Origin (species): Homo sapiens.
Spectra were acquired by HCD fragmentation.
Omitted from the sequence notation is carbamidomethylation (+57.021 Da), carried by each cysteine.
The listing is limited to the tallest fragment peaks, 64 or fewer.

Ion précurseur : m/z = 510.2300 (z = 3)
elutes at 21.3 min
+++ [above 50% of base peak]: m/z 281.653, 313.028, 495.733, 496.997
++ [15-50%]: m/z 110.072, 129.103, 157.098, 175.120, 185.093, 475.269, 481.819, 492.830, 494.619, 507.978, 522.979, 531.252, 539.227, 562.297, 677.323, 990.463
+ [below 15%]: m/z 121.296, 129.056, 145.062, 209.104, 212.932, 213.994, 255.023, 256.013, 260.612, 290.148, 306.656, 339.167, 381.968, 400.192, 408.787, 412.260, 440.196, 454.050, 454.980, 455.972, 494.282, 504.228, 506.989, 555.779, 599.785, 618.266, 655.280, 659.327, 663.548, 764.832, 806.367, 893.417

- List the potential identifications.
  SGGEHAPSEDSGKDR - 99%

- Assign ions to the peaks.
  175.120 -> y1, 290.148 -> y2, 475.269 -> y4, 562.297 -> y5, 281.653 -> y5^2, 677.323 -> y6, 339.167 -> y6^2, 806.367 -> y7, 893.417 -> y8, 990.463 -> y9, 495.733 -> y9^2, 531.252 -> y10^2, 599.785 -> y11^2, 145.062 -> b2, 539.227 -> b6, 659.327 -> y6-18, 618.266 -> b7-18, 504.228 -> precursor-18^3, 157.098 -> int PS-28, 185.093 -> int PS, 209.104 -> int HA, 110.072 -> imm(H)